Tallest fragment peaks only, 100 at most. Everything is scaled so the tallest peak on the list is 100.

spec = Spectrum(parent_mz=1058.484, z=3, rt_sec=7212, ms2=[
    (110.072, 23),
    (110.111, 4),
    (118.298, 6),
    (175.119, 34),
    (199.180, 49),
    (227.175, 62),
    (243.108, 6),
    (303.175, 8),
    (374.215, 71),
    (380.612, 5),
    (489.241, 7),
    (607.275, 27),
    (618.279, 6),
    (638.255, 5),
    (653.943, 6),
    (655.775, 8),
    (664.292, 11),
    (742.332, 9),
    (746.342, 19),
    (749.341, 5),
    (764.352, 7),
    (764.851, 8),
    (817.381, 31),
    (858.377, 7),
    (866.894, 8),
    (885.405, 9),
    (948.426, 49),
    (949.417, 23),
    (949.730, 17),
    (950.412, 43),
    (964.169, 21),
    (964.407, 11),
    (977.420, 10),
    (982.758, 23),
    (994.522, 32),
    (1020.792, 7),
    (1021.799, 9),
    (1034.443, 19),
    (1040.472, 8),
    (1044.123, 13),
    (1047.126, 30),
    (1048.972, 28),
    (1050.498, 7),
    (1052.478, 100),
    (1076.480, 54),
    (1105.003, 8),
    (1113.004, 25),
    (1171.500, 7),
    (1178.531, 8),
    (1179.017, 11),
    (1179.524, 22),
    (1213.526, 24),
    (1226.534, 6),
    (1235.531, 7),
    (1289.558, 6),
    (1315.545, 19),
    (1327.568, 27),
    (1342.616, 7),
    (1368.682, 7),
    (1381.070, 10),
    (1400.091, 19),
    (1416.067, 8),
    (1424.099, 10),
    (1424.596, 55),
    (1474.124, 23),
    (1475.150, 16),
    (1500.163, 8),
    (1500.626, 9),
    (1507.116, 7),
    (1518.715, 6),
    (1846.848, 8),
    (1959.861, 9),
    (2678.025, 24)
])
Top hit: LLVSMC[Carbamidomethyl]QGNRDENQSINHQMAQEDAQR selected as M+1
Confidence in the match: 60%
Competing matches: LLVSMC[Carbamidomethyl]QGN[Deamidated]RDENQSINHQMAQEDAQR 10%; LLVSMC[Carbamidomethyl]QGNRDEN[Deamidated]QSINHQMAQEDAQR 5%; LLVSMC[Carbamidomethyl]QGNRDENQ[Deamidated]SINHQMAQEDAQR 5%
Protein's organism: Homo sapiens | Neutral mass: 3172.430 Da (M+1 peak)
Ions assigned under the best match:
110.072: immonium H
175.119: y1+
199.180: a2+
227.175: b2+
243.108: internal-NQ
303.175: y2+
374.215: y3+
489.241: y4+
607.275: y10++
618.279: y5+
655.775: y11-NH3++
664.292: y11++
746.342: y6+
764.352: y13++
764.851: y13++ isotope
817.381: y7+
858.377: b15-NH3++
866.894: b15++
885.405: y15++
948.426: y8+
949.730: y24+++
982.758: y25+++
1040.472: b18-NH3++
1048.972: b18++
1052.478: precursor-NH3+++
1076.480: y9+
1113.004: b19++
1178.531: b20++
1213.526: y10+
1226.534: y21-NH3++
1327.568: y11+
1342.616: b23++
1400.091: b24++
1424.099: y24++
1424.596: y24++ isotope

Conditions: The biological source of the sample is Homo sapiens. The sample: material: cell line; strain: A2780CP70. The enzyme used for digestion was trypsin. Fragmented by HCD.